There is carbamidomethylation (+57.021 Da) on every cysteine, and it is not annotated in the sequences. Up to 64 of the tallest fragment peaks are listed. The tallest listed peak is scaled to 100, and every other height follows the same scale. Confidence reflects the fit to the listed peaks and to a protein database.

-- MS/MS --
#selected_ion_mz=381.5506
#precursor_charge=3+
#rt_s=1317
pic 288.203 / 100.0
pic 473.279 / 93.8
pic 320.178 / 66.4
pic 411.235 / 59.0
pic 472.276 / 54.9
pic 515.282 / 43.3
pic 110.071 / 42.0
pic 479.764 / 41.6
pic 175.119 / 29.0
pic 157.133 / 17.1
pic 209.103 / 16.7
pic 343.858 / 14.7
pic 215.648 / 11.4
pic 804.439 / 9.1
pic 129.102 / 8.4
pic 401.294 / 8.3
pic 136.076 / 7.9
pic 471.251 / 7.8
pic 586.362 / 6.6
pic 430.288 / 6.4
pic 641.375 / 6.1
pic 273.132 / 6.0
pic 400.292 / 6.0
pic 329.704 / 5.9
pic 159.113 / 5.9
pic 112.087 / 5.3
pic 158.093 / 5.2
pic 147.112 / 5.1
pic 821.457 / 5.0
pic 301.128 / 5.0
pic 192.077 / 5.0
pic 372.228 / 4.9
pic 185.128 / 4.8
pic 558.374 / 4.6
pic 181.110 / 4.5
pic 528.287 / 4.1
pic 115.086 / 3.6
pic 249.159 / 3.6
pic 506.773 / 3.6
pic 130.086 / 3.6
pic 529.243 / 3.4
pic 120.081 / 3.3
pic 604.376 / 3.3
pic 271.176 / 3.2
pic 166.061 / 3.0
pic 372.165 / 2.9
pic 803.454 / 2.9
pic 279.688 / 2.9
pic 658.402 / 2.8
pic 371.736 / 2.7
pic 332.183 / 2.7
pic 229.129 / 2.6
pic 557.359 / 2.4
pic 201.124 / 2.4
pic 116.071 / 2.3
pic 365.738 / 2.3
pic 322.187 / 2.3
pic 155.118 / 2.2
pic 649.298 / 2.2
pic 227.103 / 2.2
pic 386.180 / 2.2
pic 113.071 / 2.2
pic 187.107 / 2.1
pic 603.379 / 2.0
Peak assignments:
- 175.12: y1
- 430.29: y3
- 215.65: y3^2
- 658.40: y5
- 329.70: y5^2
- 821.46: y6
- 411.24: y6^2
- 479.76: y7^2
- 320.18: y7^3
- 515.28: y8^2
- 343.86: y8^3
- 185.13: b2
- 322.19: b3
- 158.09: y1-17
- 528.29: y4-17
- 641.38: y5-17
- 803.45: y6-18
- 804.44: y6-17
- 471.25: y7-17^2
- 506.77: y8-17^2
- 157.13: a2
- 372.17: internal AHY
- 529.24: internal HYID
- 110.07: H immonium
- 112.09: R-17 immonium
- 136.08: Y immonium
Best hit: LAHYIDRVR
Confidence in the match: very high
Next best: n/a
Mods: none | Molecular formula: C51H83N17O13 | Matched intensity: 51% | Bonds covered: 6 of 8 | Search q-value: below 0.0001 | Measured neutral mass: 1141.630 Da

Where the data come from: Species listed for the study: Homo sapiens and Mus musculus. Sample conditions: strain: C57BL/6; material: cerebellum; genotype: Sacs knockout; extract: whole tissue lysate (8 M urea); method: Orbitrap Exploris 480. The proteins underwent trypsin digestion. Fragmentation was carried out by HCD.